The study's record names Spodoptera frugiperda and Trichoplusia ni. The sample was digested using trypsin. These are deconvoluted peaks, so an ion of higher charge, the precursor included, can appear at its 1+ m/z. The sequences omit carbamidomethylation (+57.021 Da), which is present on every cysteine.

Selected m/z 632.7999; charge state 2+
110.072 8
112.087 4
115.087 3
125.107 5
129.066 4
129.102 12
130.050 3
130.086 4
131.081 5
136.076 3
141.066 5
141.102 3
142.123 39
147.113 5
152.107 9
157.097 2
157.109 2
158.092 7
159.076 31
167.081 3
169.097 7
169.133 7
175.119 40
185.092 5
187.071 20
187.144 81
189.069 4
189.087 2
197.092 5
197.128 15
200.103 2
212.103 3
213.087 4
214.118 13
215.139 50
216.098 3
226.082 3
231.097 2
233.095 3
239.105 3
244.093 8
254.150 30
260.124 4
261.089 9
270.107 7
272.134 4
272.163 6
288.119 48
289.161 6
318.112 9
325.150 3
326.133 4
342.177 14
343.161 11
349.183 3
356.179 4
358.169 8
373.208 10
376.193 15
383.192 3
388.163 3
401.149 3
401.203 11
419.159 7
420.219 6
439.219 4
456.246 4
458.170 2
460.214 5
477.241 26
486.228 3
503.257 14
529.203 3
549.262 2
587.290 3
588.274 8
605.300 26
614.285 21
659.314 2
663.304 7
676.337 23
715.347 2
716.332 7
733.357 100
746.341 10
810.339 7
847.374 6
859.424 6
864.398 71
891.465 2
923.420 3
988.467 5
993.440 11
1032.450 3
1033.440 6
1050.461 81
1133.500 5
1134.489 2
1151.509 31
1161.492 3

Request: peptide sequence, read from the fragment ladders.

The precursor ion (m/z 632.7999, charge 2+) has a neutral mass of 1263.585 Da.

From the C-terminus, the y series, with water plus one proton (19.018) as its origin:
y1 175.119: +156.101 = R
y2 289.161: +114.042 = N
y3 376.193: +87.032 = S
y4 477.241: +101.048 = T
y5 605.300: +128.059 = Q
y6 676.337: +71.037 = A
y7 733.357: +57.020 = G
y8 864.398: +131.041 = M
y9 993.440: +129.042 = E
y10 1050.461: +57.021 = G
y11 1151.509: +101.048 = T
Spacing between the final y ion and MH+: 113.08 = L/I

From the N-terminus, the b series, with one proton (1.007) as its origin:
b2 215.139: +214.132 = a gap, perhaps L/I + T
b3 272.163: +57.024 = G
b4 401.203: +129.040 = E

Match = ITGEMGAQTSNR, mass (calc.) = 1263.588 Da. The steps do not tell L from I, so the letters chosen there are not shown by the ladders.

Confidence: 99%
Ions assigned: 175.119 y1; 289.161 y2; 376.193 y3; 477.241 y4; 605.300 y5; 676.337 y6; 733.357 y7; 864.398 y8; 993.440 y9; 1050.461 y10; 1151.509 y11; 215.139 b2; 272.163 b3; 401.203 b4; 157.109 y1-H2O; 158.092 y1-NH3; 272.134 y2-NH3; 460.214 y4-NH3; 587.290 y5-H2O; 588.274 y5-NH3; 659.314 y6-NH3; 715.347 y7-H2O; 716.332 y7-NH3; 847.374 y8-NH3; 1032.450 y10-H2O; 1033.440 y10-NH3; 1133.500 y11-H2O; 1134.489 y11-NH3; 197.128 b2-H2O; 254.150 b3-H2O; 383.192 b4-H2O; 187.144 a2; 373.208 a4; 129.066 internal GA; 131.081 internal TG-CO; 141.066 internal TG-H2O; 159.076 internal TG; 187.071 internal GE; 189.069 internal MG; 189.087 internal TS; 200.103 internal AQ; 233.095 internal EM-CO; 261.089 internal EM; 270.107 internal TGE-H2O; 288.119 internal TGE; 318.112 internal GEM; 358.169 internal GAQT; 388.163 internal MGAQ; 419.159 internal TGEM; 112.087 imm(R-NH3)